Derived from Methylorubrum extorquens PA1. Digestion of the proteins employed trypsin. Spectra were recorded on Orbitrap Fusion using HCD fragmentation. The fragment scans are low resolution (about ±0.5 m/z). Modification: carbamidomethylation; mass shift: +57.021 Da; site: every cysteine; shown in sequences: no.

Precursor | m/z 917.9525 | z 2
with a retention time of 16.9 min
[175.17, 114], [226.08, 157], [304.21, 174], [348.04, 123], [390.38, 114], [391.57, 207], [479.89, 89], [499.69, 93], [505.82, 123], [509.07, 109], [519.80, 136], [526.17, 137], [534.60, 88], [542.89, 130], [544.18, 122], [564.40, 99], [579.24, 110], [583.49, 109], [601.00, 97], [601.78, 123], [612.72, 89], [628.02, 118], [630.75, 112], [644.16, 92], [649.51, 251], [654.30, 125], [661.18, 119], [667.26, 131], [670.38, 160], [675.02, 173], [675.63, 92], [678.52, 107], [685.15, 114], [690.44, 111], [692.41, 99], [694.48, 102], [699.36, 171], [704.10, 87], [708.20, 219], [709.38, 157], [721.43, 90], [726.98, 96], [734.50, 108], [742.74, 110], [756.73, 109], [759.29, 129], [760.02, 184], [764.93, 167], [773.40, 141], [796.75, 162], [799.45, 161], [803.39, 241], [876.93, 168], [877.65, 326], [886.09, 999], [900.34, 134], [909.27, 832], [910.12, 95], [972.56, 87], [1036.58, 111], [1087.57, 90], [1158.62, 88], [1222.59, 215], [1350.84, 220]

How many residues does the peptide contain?
The peptide has 15 residues.

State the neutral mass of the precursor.
1833.890 Da, obtained as 2 × (m/z − 1.00728).

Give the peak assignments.
175.17 = y1; 304.21 = y2; 708.20 = y5; 1036.58 = y8; 1222.59 = y10; 1350.84 = y11; 799.45 = b7; 909.27 = precursor-H2O++

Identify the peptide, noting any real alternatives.
ELNKQADSIKQM[Oxidation]EER - 99%

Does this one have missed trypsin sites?
2, located after K4 and K10.

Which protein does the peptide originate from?
Methanol dehydrogenase [cytochrome c] subunit 2 (mxaI, A0A2N9AL61), residues 58 to 72 (not unique: other genes encoding it, 1).

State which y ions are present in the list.
y1, y2, y5, y8, y10 and y11.